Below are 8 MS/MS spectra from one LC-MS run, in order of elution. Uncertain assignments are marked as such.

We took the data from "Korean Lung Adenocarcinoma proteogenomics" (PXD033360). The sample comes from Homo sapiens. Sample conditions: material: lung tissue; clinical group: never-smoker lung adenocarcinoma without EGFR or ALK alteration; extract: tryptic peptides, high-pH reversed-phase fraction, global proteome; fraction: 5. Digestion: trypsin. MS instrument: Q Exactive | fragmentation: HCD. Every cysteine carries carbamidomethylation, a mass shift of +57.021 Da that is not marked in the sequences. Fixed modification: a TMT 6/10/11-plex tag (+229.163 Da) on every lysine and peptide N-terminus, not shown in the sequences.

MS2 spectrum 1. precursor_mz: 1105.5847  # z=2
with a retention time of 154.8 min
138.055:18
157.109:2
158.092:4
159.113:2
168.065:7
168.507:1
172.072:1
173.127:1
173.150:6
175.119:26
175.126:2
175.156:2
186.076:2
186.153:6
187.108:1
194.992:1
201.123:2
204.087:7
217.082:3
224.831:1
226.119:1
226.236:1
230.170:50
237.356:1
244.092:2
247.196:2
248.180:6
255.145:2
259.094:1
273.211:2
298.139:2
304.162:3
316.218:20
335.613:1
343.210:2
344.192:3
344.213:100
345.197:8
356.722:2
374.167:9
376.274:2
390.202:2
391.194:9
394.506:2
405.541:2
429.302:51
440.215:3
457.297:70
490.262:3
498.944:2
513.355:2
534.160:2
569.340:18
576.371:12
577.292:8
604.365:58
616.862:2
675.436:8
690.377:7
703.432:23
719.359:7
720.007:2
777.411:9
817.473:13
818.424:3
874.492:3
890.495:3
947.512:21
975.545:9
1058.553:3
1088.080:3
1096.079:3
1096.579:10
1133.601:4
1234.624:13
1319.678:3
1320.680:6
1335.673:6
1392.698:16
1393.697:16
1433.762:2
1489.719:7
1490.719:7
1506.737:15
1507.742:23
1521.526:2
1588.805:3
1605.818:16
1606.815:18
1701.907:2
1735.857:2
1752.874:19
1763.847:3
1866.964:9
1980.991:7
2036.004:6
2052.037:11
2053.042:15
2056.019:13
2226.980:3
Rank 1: NIFVNGTTGEGLSLSVSER via the M+1 peak
ID confidence: secure, 99%
Other candidates: none close
Modifications: only the fixed ones; Monoisotopic mass: 2208.1589 Da; Matched intensity: 77%; Order not shown by the fragments: T8-E10
Peak assignments: 175.119 y1; 304.162 y2; 391.194 y3; 490.262 y4; 577.292 y5; 690.377 y6; 777.411 y7; 890.495 y8; 947.512 y9; 1234.624 y12; 1335.673 y13; 1392.698 y14; 1506.737 y15; 1605.818 y16; 1752.874 y17; 344.213 b1; 457.297 b2; 604.365 b3; 703.432 b4; 817.473 b5; 874.492 b6; 975.545 b7; 1319.678 b11; 157.109 y1-H2O; 158.092 y1-NH3; 374.167 y3-NH3; 1058.553 y10-H2O; 1489.719 y15-NH3; 1735.857 y17-NH3; 1701.907 b15-H2O; 316.218 a1; 429.302 a2; 576.371 a3; 675.436 a4; 1096.079 precursor-H2O^2; 1096.579 precursor-NH3^2; 159.113 internal-SV-CO; 172.072 internal-NG; 173.127 internal-LS-CO; 187.108 internal-SV; 201.123 internal-LS; 217.082 internal-SE; 244.092 internal-GEG; 230.170 intact tag; 1320.680 b11 isotope; 1393.697 y14 isotope; 1490.719 y15-NH3 isotope; 1507.742 y15 isotope; 1606.815 y16 isotope

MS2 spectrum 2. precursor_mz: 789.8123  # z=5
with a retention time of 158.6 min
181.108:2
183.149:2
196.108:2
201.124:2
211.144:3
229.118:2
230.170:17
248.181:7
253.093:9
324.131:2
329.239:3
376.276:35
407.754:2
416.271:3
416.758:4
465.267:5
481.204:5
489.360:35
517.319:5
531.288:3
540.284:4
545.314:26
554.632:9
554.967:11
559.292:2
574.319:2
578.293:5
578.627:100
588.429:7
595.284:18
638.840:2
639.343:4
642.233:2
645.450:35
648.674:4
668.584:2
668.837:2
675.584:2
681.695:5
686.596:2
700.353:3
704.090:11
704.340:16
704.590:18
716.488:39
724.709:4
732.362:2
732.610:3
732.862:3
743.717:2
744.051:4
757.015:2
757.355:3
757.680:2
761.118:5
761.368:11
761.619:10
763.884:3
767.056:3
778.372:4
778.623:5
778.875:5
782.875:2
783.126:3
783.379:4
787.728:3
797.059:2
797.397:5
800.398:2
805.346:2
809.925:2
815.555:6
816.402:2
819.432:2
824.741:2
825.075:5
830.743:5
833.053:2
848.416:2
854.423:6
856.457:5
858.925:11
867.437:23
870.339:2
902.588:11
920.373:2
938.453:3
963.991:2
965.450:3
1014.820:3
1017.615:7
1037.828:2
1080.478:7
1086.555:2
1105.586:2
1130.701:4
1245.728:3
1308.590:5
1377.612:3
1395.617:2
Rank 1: VSEIRDAFERGEDPLVEGCTAHDLDSVAGVLK via the M+2 peak
ID confidence: secure, 99%
Other candidates: none close
Modifications: only the fixed ones; Monoisotopic mass: 3942.0199 Da; Matched intensity: 65%; Order not shown by the fragments: I4-R5, A7-F8, R10-E12, P14-L15
Peak assignments: 376.276 y1; 489.360 y2; 588.429 y3; 645.450 y4; 716.488 y5; 815.555 y6; 902.588 y7; 1017.615 y8; 1130.701 y9; 1245.728 y10; 1105.586 y19^2; 329.239 b1; 416.271 b2; 545.314 b3; 407.754 b5^2; 465.267 b6^2; 574.319 b8^2; 638.840 b9^2; 809.925 b12^2; 540.284 b12^3; 867.437 b13^2; 578.627 b13^3; 648.674 b15^3; 681.695 b16^3; 1086.555 b17^2; 724.709 b17^3; 743.717 b18^3; 797.059 b19^3; 830.743 b20^3; 854.423 b21^3; 938.453 b23^3; 858.925 b13-NH3^2; 963.991 b15-NH3^2; 517.319 a3; 183.149 internal-PL-CO; 201.124 internal-VE-CO; 211.144 internal-PL; 229.118 internal-VE; 253.093 internal-HD; 324.131 internal-AHD; 481.204 internal-HDLD; 230.170 intact tag; 639.343 b9^2 isotope; 744.051 b18^3 isotope; 797.397 b19^3 isotope

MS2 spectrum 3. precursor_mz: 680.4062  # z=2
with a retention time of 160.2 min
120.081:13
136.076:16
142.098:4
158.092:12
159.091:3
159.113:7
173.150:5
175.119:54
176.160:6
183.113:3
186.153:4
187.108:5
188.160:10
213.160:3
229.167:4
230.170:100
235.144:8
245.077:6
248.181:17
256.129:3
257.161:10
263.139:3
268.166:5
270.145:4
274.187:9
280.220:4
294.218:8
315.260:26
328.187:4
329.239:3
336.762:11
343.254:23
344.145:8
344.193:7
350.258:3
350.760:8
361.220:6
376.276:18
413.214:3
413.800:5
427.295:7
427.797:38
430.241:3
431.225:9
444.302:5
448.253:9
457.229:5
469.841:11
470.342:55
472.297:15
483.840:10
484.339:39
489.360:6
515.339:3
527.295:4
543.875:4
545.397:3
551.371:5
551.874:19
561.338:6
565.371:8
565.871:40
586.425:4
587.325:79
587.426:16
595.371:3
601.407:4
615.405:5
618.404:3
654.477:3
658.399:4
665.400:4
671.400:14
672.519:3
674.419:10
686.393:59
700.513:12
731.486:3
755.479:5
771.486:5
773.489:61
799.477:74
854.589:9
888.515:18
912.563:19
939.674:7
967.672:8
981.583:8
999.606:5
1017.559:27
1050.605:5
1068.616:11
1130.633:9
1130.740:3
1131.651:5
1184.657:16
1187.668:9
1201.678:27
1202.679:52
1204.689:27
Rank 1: IEDVLLSSVR
ID confidence: secure, 99%
Other candidates: none close
Modifications: only the fixed ones; Monoisotopic mass: 1358.7972 Da; Matched intensity: 52%; Order not shown by the fragments: none
Peak assignments: 175.119 y1; 274.187 y2; 361.220 y3; 448.253 y4; 561.338 y5; 674.419 y6; 773.489 y7; 888.515 y8; 1017.559 y9; 343.254 b1; 472.297 b2; 587.325 b3; 686.393 b4; 799.477 b5; 912.563 b6; 158.092 y1-NH3; 257.161 y2-NH3; 344.193 y3-NH3; 430.241 y4-H2O; 431.225 y4-NH3; 755.479 y7-H2O; 981.583 b7-H2O; 1068.616 b8-H2O; 315.260 a1; 444.302 a2; 658.399 a4; 771.486 a5; 671.400 precursor-H2O^2; 159.113 internal-SV-CO; 187.108 internal-SV; 213.160 internal-VL; 245.077 internal-ED; 328.187 internal-DVL; 344.145 internal-EDV; 457.229 internal-EDVL; 230.170 intact tag

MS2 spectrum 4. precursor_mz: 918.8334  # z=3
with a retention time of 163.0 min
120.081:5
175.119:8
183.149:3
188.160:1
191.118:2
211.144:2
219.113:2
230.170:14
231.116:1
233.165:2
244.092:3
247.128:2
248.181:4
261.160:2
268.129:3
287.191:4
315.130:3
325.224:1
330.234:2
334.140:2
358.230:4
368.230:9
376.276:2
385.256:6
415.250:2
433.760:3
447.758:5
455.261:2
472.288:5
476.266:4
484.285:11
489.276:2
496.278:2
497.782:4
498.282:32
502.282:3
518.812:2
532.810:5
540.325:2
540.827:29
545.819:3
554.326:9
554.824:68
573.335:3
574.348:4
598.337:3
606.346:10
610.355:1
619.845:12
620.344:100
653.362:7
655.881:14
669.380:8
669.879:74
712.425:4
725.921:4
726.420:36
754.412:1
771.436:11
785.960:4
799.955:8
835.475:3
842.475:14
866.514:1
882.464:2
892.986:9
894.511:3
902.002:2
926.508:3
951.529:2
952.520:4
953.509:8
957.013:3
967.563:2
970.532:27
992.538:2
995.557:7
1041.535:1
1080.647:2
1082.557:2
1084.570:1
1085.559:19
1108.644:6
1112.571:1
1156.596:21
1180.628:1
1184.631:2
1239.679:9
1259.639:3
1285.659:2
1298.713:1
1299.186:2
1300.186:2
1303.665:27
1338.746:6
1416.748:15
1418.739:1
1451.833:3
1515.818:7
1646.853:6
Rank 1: not identified

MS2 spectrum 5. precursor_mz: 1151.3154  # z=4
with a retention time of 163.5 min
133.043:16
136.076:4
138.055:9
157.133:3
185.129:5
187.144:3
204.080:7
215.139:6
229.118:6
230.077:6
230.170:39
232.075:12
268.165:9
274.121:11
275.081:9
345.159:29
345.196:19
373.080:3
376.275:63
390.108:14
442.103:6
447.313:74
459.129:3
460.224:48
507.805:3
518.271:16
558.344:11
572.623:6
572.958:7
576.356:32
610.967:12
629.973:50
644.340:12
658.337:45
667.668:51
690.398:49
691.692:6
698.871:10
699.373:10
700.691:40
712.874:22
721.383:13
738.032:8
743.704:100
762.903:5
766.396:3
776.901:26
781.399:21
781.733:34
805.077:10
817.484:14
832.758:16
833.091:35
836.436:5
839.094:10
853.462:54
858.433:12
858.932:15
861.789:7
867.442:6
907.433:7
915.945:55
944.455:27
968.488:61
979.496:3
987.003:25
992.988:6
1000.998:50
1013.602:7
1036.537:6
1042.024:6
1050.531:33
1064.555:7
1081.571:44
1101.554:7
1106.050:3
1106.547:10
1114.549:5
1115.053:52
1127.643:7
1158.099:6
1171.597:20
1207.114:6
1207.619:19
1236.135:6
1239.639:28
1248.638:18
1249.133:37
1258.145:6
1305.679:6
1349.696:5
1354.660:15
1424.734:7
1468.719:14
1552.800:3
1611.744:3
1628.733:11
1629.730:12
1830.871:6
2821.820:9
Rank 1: DDKPVNCHQYDGLVELATICALCNDSALDYNEAK via the M+3 peak
ID confidence: favoured, 80%
Other candidates: DDKPVNCHQYDGLVELATICALCN[+0.9840]DSALDYNEAK via the M+2 peak (outside chance, 15%)
Peak assignments (first sequence): 376.275 y1; 447.313 y2; 576.356 y3; 690.398 y4; 853.462 y5; 968.488 y6; 1081.571 y7; 1239.639 y9; 1354.660 y10; 1468.719 y11; 1628.733 y12; 345.196 b1; 460.224 b2; 817.484 b3; 1013.602 b5; 1127.643 b6; 644.340 b7^2; 1424.734 b8; 712.874 b8^2; 1552.800 b9; 776.901 b9^2; 518.271 b9^3; 858.433 b10^2; 572.623 b10^3; 1830.871 b11; 915.945 b11^2; 610.967 b11^3; 944.455 b12^2; 629.973 b12^3; 1000.998 b13^2; 667.668 b13^3; 1050.531 b14^2; 700.691 b14^3; 1115.053 b15^2; 743.704 b15^3; 1171.597 b16^2; 781.399 b16^3; 1207.114 b17^2; 805.077 b17^3; 558.344 y3-H2O; 836.436 y5-NH3; 1064.555 y7-NH3; 907.433 b11-NH3^2; 1042.024 b14-NH3^2; 1106.050 b15-H2O^2; 1106.547 b15-NH3^2; 1248.638 b18-H2O^2; 1249.133 b18-NH3^2; 157.133 internal-LA-CO; 185.129 internal-LA; 187.144 internal-TI-CO; 204.080 internal-CA-CO; 215.139 internal-TI; 229.118 internal-VE; 230.077 internal-ND; 232.075 internal-CA; 274.121 internal-IC; 275.081 internal-NC; 345.159 internal-ICA; 390.108 internal-CND; 133.043 imm(C(cam)); 136.076 imm(Y); 230.170 intact tag; 572.958 b10^3 isotope; 781.733 b16^3 isotope; 858.932 b10^2 isotope; 1207.619 b17^2 isotope; 1629.730 y12 isotope

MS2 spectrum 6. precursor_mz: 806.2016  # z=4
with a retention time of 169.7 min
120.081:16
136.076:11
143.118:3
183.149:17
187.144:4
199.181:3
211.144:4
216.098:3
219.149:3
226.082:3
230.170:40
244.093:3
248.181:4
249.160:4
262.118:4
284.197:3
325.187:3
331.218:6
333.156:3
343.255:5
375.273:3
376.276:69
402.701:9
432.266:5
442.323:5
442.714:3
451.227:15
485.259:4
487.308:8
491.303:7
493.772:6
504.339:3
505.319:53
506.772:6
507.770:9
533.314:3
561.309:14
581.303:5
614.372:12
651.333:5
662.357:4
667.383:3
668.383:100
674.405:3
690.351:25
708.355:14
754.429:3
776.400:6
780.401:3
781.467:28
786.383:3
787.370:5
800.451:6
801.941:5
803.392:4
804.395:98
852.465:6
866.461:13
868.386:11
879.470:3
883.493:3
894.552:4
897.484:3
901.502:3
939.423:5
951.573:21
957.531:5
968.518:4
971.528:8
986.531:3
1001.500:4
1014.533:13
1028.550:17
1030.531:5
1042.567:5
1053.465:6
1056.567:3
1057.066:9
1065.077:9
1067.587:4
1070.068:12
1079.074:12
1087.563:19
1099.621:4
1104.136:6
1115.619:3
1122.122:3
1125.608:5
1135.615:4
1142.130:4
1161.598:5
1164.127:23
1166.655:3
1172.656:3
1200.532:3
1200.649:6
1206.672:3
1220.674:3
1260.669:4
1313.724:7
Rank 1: TTEENPIFVVSREPLNTIGLIYEK via the M+1 peak
ID confidence: secure, 99%
Other candidates: none close
Modifications: only the fixed ones; Monoisotopic mass: 3219.7797 Da; Matched intensity: 69%; Order not shown by the fragments: P6-I7, V10-R12, P14-L15
Peak assignments: 376.276 y1; 505.319 y2; 668.383 y3; 781.467 y4; 894.552 y5; 951.573 y6; 1104.136 y17^2; 331.218 b1; 432.266 b2; 561.309 b3; 690.351 b4; 804.395 b5; 1014.533 b7; 1161.598 b8; 1260.669 b9; 801.941 b12^2; 866.461 b13^2; 971.528 b15^2; 1028.550 b16^2; 1079.074 b17^2; 1135.615 b18^2; 1164.127 b19^2; 1220.674 b20^2; 487.308 y2-H2O; 786.383 b5-H2O; 787.370 b5-NH3; 1070.068 b17-H2O^2; 533.314 a3; 662.357 a4; 776.400 a5; 986.531 a7; 183.149 internal-PI-CO; 211.144 internal-PI; 216.098 internal-NT; 226.082 internal-EN-H2O; 244.093 internal-EN; 284.197 internal-IGL; 325.187 internal-NPI; 120.081 imm(F); 136.076 imm(Y); 230.170 intact tag

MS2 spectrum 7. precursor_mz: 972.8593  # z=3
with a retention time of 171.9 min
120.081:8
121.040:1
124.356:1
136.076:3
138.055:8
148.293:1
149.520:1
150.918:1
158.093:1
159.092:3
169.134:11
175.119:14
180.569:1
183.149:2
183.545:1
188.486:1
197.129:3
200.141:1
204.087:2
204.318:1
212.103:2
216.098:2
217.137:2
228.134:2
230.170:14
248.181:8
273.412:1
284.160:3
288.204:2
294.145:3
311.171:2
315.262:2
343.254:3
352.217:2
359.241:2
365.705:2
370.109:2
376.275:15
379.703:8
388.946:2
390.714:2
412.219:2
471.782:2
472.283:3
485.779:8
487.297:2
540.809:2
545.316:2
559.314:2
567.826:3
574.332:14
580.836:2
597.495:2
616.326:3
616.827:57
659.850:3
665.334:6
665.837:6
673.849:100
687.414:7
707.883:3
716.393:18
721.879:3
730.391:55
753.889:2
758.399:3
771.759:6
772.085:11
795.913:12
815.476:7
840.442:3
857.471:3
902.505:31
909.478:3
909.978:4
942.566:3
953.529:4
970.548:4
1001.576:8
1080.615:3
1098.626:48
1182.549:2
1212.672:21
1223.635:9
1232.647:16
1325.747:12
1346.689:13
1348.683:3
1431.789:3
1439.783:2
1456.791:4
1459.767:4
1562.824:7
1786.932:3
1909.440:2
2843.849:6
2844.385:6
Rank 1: NREEVIFDNLMLNPVSQLSQAIR via the M+1 peak
ID confidence: secure, 99%
Other candidates: none close
Modifications: only the fixed ones; Monoisotopic mass: 2914.5538 Da; Matched intensity: 76%; Order not shown by the fragments: N1-E4
Peak assignments: 175.119 y1; 288.204 y2; 359.241 y3; 487.297 y4; 574.332 y5; 687.414 y6; 815.476 y7; 902.505 y8; 1001.576 y9; 1098.626 y10; 1212.672 y11; 1325.747 y12; 1456.791 y13; 758.399 b4; 379.703 b4^2; 857.471 b5; 970.548 b6; 485.779 b6^2; 559.314 b7^2; 1232.647 b8; 616.827 b8^2; 1346.689 b9; 673.849 b9^2; 1459.767 b10; 730.391 b10^2; 795.913 b11^2; 909.478 b13^2; 158.093 y1-NH3; 1080.615 y10-H2O; 540.809 y10-H2O^2; 840.442 b5-NH3; 953.529 b6-NH3; 665.334 b9-NH3^2; 721.879 b10-NH3^2; 169.134 internal-PV-CO; 197.129 internal-PV; 200.141 internal-NL-CO; 212.103 internal-NP; 216.098 internal-SQ; 228.134 internal-NL; 284.160 internal-PVS; 311.171 internal-NPV; 412.219 internal-PVSQ; 120.081 imm(F); 230.170 intact tag; 665.837 b9-NH3^2 isotope; 909.978 b13^2 isotope

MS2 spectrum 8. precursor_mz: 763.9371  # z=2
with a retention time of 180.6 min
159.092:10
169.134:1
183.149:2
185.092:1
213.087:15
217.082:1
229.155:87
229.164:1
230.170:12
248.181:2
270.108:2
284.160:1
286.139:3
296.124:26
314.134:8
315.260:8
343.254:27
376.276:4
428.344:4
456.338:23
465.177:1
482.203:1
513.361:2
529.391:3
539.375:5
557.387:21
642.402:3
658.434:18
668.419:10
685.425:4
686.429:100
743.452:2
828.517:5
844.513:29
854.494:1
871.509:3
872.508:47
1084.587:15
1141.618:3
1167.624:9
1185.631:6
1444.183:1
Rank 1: LLTEWPDTIPL
ID confidence: secure, 99%
Other candidates: none close
Modifications: only the fixed ones; Monoisotopic mass: 1525.8595 Da; Matched intensity: 93%; Order not shown by the fragments: P6-D7, P10-L11
Peak assignments: 229.155 y2; 343.254 b1; 456.338 b2; 557.387 b3; 686.429 b4; 872.508 b5; 1084.587 b7; 1185.631 b8; 539.375 b3-H2O; 668.419 b4-H2O; 854.494 b5-H2O; 1167.624 b8-H2O; 315.260 a1; 428.344 a2; 529.391 a3; 658.434 a4; 844.513 a5; 185.092 internal-PD-CO; 213.087 internal-PD; 217.082 internal-DT; 296.124 internal-PDT-H2O; 314.134 internal-PDT; 159.092 imm(W); 230.170 intact tag